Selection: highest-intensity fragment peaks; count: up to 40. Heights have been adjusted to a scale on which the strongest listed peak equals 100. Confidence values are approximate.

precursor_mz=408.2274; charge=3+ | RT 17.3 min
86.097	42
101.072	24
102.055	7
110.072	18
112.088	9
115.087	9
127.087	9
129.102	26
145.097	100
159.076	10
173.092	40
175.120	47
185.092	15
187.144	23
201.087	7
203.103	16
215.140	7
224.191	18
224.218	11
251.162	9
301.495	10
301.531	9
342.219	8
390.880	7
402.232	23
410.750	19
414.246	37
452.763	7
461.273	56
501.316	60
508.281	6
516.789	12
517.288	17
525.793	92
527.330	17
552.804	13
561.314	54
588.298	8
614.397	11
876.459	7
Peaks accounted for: 175.120: y1 +R; 414.246: y4 +PAA; 527.330: y5 +I; 342.219: y6²⁺ +R; 410.750: y7²⁺ +H; 461.273: y8²⁺ +T; 525.793: y9²⁺ +E; 561.314: y10²⁺ +A; 173.092: b2 +TA; 402.232: y7-NH3²⁺; 452.763: y8-NH3²⁺; 516.789: y9-H2O²⁺; 517.288: y9-NH3²⁺; 552.804: y10-NH3²⁺; 145.097: a2; 201.087: AE internal; 86.097: imm L/I; 102.055: imm E; 110.072: imm H; 112.088: imm R-NH3
Likeliest peptide: TAETHRIPAAR 0.99
Modified residues: none
Elemental formula: C51H87N19O16
Precursor mass error: +2.1 ppm
Matched intensity: 68%
Cleavages seen: 8 of 10
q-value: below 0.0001
Neutral mass: 1221.660 Da
Residues whose order the peaks leave open: P8-A10

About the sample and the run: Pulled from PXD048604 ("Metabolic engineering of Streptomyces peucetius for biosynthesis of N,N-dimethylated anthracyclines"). The specimen is from Streptomyces peucetius subsp. caesius. The industrial Streptomyces peucetius strain G001 was engineered with aclarubicin and rhodomycin pathway genes and a dnrS deletion to produce N,N-dimethylated anthracyclines. Label-free quantitative proteomics of the engineered strain MAG304, grown in E1 medium and harvested after 2, 3 or 4 days, was used to check whether the P450 DoxA is abundant enough. Proteolysis was carried out with trypsin. The fragmentation method was HCD, and the measurements were made on Q Exactive HF.